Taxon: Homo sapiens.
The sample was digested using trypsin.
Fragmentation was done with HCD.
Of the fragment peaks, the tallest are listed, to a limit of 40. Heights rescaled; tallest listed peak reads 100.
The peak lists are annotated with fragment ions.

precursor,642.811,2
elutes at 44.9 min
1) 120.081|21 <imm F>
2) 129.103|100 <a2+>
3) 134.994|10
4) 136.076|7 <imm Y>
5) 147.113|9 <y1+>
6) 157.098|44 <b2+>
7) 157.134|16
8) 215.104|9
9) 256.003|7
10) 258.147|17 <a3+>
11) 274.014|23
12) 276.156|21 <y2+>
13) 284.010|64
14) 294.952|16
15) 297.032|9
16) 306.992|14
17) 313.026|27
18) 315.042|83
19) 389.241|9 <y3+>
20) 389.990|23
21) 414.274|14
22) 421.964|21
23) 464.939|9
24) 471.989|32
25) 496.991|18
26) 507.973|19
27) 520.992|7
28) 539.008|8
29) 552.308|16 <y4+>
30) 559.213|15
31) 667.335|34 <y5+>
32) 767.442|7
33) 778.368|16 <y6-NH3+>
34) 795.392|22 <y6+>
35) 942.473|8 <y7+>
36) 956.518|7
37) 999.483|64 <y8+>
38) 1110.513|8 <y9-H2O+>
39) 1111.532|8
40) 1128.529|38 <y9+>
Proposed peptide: GVQ[Deamidated]GFQDYIEK (prob. 0.99)
Modifications: deamidation on Q3
Chemical formula: C58H85N13O20
Calculated monoisotopic mass: 1283.6034 Da
Share of listed intensity explained: 48%
Bonds covered: 9 of 10
Precursor neutral mass: 1283.607 Da